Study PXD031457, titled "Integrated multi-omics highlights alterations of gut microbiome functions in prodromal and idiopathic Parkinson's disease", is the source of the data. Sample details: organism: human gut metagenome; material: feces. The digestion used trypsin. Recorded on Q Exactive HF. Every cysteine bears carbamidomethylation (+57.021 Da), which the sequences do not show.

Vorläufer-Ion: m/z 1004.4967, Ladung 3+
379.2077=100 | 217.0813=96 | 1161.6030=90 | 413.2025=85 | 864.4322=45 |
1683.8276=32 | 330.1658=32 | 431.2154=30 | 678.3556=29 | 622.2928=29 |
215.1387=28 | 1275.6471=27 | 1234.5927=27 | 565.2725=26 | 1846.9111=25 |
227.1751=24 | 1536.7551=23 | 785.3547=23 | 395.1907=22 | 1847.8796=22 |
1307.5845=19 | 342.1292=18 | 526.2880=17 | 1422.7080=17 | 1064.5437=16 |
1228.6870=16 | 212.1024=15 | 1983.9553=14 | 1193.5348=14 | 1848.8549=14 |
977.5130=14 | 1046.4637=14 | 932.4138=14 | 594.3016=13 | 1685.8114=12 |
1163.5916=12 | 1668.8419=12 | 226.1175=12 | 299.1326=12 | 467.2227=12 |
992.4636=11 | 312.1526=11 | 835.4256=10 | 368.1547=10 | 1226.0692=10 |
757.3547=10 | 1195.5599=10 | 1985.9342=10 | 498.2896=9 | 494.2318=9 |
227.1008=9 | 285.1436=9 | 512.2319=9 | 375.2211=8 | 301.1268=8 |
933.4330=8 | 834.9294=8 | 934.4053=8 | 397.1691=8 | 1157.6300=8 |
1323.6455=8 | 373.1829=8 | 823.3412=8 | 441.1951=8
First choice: SELTLPNSSVHYFNFNPSLWLADGFR (confident, 99%)
Precursor mass error: +2.3 ppm; Matched intensity: 64%; Backbone bonds with an ion: 17 of 25; Stretches of unproven order: S1-E2, P6-V10, H11-Y12, G24-R26
Fragment ions:
internal PN	212.1024
internal LT	215.1387
b2	217.0813
internal PNS	299.1326
internal HY	301.1268
b3-H2O	312.1526
b3	330.1658
y3	379.2077
b4-H2O	413.2025
b4	431.2154
y4	494.2318
b5-H2O	526.2880
y5	565.2725
internal PNSSVH	622.2928
y6	678.3556
y7	864.4322
y8	977.5130
y9	1064.5437
y10	1161.6030
y21-NH3 2+	1226.0692
y21 2+	1234.5927
y11	1275.6471
y12	1422.7080
y13	1536.7551
y14	1683.8276
y16	1983.9553